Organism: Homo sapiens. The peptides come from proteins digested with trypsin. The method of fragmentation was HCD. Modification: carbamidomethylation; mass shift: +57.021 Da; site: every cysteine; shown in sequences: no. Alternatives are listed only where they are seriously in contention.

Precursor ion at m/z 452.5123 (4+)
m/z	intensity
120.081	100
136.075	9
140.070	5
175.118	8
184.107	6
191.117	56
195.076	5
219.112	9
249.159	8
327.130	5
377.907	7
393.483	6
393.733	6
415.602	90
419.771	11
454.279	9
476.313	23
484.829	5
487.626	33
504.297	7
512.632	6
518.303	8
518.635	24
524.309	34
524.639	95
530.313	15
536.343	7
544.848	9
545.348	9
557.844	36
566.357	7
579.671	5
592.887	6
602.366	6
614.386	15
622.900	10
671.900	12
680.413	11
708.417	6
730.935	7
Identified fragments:
mz,ion
175.118,y1 +R
484.829,y8 2+
566.357,y9 2+ +Y
377.907,y9 3+
622.900,y10 2+ +L
415.602,y10 3+
680.413,y11 2+ +D
730.935,y12 2+ +T
487.626,y12 3+
530.313,y13 3+ +Q
219.112,b2 +AF
419.771,y7-NH3 2+
476.313,y8-NH3 2+
557.844,y9-NH3 2+
614.386,y10-NH3 2+
671.900,y11-NH3 2+
191.117,a2
120.081,immonium F
136.075,immonium Y
Putative peptide: AFQTDLYLLRLRAAR [firm, 99%]
Modified residues: none | Share of listed intensity explained: 63% | From protein: BBSome complex member BBS1 (BBS1, Q8NFJ9) | Position in protein: 451-465 | Precursor neutral mass: 1806.020 Da